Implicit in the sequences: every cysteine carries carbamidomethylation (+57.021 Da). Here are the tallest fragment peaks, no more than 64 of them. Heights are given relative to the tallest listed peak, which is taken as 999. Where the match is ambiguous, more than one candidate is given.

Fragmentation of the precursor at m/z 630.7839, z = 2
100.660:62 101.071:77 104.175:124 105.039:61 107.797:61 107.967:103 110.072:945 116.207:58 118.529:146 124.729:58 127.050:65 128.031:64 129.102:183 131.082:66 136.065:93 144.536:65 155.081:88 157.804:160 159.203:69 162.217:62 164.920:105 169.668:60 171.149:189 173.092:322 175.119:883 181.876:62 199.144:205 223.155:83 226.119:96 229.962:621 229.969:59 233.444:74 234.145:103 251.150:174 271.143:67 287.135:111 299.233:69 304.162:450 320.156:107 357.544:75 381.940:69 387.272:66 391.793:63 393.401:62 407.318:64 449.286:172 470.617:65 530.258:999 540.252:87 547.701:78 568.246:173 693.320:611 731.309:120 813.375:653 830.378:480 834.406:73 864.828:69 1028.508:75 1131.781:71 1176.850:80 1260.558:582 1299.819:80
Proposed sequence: GSGTQHYPEER (almost certain)
Molecular formula: C52H77N17O20; Precursor mass error: +0.1 ppm; Share of listed intensity explained: 49%; Bonds covered: 5 of 10; Organism: Mus musculus; Neutral mass: 1259.553 Da; Order not fixed by the main ion series: G1-Q5, P8-E9
Peak labels:
101.071: immonium Q
110.072: immonium H
127.050: b2-H2O
175.119: y1
287.135: y2-NH3
304.162: y2
530.258: y4
540.252: a6
568.246: b6
693.320: y5
731.309: b7
830.378: y6
1260.558: precursor

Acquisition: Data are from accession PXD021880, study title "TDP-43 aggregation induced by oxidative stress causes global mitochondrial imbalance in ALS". The analysed material came from Mus musculus. Enzyme used for proteolysis: trypsin. Instrument | Q Exactive HF. Where isotope peaks gave a fragment's charge, it was converted to its singly charged m/z.